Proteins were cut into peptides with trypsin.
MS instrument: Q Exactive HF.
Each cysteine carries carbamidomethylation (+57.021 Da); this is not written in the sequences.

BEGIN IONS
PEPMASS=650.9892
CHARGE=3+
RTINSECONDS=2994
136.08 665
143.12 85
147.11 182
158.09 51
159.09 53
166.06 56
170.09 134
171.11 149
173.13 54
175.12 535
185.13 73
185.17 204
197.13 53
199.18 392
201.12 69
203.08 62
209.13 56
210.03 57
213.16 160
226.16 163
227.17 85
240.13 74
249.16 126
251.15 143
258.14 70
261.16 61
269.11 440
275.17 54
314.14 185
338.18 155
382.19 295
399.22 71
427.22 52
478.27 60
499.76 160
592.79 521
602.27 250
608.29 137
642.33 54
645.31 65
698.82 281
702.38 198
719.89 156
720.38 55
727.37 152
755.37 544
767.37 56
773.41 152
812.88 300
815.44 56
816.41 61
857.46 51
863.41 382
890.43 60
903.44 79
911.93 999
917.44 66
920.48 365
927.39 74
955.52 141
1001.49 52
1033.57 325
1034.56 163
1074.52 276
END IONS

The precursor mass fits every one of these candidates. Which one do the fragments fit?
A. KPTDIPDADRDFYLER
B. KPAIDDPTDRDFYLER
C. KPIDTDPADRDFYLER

A (KPTDIPDADRDFYLER). Count of matched b and y ions: 11 for A, 7 for B and 9 for C.

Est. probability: 0.99
Annotation:
136.08  immonium Y
158.09  y1-NH3
175.12  y1
209.13  y3++
226.16  b2
314.14  internal PTD
499.76  y7++
592.79  y9++
608.29  y15+++
645.31  prec-NH3+++
698.82  y11++
727.37  y5
755.37  y12++
812.88  y13++
863.41  y14++
911.93  y15++